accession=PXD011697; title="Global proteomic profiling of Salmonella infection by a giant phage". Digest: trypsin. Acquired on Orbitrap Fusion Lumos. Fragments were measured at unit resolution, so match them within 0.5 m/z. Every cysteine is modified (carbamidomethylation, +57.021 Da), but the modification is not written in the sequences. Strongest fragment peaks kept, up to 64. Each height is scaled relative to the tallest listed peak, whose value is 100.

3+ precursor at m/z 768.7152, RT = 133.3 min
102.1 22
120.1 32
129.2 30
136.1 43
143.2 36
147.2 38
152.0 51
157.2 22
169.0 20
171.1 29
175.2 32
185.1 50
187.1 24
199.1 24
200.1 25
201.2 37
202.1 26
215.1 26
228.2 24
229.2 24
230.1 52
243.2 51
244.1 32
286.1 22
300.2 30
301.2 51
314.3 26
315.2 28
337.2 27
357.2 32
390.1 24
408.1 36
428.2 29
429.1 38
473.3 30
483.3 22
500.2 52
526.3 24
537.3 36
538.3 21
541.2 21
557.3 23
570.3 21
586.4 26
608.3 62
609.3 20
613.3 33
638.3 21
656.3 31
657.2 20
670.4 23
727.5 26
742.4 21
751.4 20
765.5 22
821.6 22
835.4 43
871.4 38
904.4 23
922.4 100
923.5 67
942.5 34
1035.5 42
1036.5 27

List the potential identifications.
NDAQAIEEVEGLLSNIAEAW[Trp->Kynurenin]K
Estimated confidence: 90%

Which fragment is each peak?
y1 (147.2); y2 (337.2); y3 (408.1); y4 (537.3); y5 (608.3); y7 (835.4); y8 (922.4); y9 (1035.5); b2 (230.1); b3 (301.2); b4 (429.1); b4++ (215.1); b5 (500.2); b6 (613.3); b7 (742.4); b8 (871.4); y3-H2O (390.1); y8-H2O (904.4); b10-H2O++ (541.2); y5 isotope (609.3); y8 isotope (923.5); y9 isotope (1036.5)

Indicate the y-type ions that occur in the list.
y1, y2, y3, y4, y5, y7, y8 and y9.

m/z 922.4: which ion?
The annotation at m/z 922.4 is y8, which stands for the last 8 residues (SNIAEAWK), charge 1+.

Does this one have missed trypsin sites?
No site was missed.